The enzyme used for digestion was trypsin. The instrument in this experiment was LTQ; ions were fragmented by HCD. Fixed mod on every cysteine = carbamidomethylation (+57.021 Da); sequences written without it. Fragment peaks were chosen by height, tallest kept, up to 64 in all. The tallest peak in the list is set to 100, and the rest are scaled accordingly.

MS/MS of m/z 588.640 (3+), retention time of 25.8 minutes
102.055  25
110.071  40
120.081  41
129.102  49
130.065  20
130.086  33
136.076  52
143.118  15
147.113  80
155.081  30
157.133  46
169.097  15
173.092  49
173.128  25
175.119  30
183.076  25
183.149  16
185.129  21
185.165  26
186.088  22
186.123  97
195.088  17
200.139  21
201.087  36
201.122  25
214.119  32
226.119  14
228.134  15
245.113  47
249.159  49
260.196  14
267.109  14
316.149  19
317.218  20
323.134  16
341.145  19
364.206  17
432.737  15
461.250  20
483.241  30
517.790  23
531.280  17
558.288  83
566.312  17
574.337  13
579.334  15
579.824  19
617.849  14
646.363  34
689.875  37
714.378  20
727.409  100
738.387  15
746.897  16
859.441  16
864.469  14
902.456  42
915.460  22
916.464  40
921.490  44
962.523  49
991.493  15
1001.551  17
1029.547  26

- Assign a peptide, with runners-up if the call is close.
  EAANSGSLIGHPVENLR
Probability: 99%

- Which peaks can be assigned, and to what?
  y1 at 175.12, y6 at 727.41, y6^2 at 364.21, y7 at 864.47, y7^2 at 432.74, y8 at 921.49, y8^2 at 461.25, y9^2 at 517.79, y10^2 at 574.34, y11^2 at 617.85, y12^2 at 646.36, y13^2 at 689.88, y14^2 at 746.90, b2 at 201.09, y14-NH3^2 at 738.39, b2-H2O at 183.08, a1 at 102.06, a2 at 173.09, immonium H at 110.07

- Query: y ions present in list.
  y1, y6, y7, y8, y9, y10, y11, y12, y13 and y14.

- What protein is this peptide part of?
  Elongation factor G-1, mitochondrial (MEFG1, Q9C641), residues 604 to 620 (not unique: other genes encoding it, 3).

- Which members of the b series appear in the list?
  b2.